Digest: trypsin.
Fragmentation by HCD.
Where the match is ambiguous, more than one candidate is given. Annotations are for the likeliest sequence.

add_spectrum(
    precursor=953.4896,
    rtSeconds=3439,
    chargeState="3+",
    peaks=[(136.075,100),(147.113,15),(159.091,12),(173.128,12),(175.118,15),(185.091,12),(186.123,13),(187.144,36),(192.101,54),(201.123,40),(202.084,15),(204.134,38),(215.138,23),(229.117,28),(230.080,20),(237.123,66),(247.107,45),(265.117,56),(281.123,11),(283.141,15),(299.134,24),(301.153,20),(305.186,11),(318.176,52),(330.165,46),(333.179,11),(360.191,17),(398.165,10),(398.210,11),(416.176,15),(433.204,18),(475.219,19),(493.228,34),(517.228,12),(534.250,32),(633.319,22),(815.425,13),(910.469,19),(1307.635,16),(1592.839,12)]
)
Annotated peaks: [(136.075, "immonium Y"), (237.123, "a2"), (265.117, "b2"), (318.176, "y3"), (330.165, "int. TID"), (247.107, "b2-H2O"), (201.123, "int. TV"), (204.134, "y2"), (187.144, "int. TI-CO"), (493.228, "b4"), (534.250, "y5"), (229.117, "int. ID"), (299.134, "int. PSN"), (215.138, "int. TI"), (633.319, "y6"), (301.153, "y3-NH3"), (475.219, "b4-H2O"), (433.204, "y4"), (360.191, "b3-H2O"), (202.084, "int. SN"), (147.113, "y1"), (416.176, "y4-NH3"), (283.141, "int. PGQ"), (815.425, "y8-H2O"), (186.123, "y2-H2O"), (185.091, "int. PS"), (173.128, "int. TV-CO"), (517.228, "y5-NH3"), (281.123, "int. PSN-H2O"), (398.165, "int. PGQD")]
ID: YTIDLPSNVNEIRPGQDITVVTDNGK, 0.90
Calculated mass: 2857.4458 Da
Explained intensity: 83%
Bond coverage: 8 of 25
Order taken from the database: Y1-T2, I3-D4, L5-V20